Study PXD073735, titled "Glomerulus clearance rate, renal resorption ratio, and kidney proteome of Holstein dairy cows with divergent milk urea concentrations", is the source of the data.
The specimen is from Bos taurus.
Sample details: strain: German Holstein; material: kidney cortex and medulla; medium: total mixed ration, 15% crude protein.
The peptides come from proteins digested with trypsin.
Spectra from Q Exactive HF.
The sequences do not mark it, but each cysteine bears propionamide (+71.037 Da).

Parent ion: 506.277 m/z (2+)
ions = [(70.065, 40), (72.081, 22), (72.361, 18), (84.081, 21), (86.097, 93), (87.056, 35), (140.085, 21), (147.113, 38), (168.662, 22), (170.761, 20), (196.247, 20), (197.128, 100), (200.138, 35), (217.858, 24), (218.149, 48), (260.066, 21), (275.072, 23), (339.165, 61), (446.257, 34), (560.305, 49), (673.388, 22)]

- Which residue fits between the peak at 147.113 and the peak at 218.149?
  The gap comes to 71.036. The residue that fits is alanine (A), residue mass 71.037.

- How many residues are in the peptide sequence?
  Length: 9 residues.

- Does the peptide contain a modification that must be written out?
  Affirmative: cyclisation to pyroglutamate on the N-terminus.

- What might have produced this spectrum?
  (pyro)-QINLNDLAK (99%)

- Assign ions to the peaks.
  84.08 → Imm-K-NH3
86.10 → Imm-L/I
87.06 → Imm-N
147.11 → y(1)
197.13 → a(2)
200.14 → y(2)-H2O
218.15 → y(2)
339.17 → b(3)
446.26 → y(4)
560.31 → y(5)
673.39 → y(6)

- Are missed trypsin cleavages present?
  None.

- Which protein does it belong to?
  Prolyl-tRNA synthetase associated domain-containing protein 1 (PRORSD1, A1A4Q2), residues 70 to 78.

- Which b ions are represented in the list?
  b3.